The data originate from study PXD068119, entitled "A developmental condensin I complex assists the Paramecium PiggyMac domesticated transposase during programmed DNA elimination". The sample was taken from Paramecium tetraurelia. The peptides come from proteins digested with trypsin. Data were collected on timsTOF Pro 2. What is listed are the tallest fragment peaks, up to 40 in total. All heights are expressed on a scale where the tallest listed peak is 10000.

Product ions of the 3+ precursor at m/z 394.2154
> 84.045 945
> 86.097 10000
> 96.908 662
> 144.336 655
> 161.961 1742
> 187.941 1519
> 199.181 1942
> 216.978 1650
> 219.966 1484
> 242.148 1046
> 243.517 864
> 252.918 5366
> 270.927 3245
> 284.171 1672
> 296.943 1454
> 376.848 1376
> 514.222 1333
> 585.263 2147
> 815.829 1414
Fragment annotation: {"84.045": "imm Q-17", "86.097": "imm L/I", "199.181": "a2", "242.148": "internal IQ", "284.171": "y2", "514.222": "y4", "585.263": "y5"}
Best match: IIQQIADDHK (possible, 45%) / LIQQIADDHK (possible, 45%)
The sequence fits with Ile and with Leu.
Precursor neutral mass: 1179.624 Da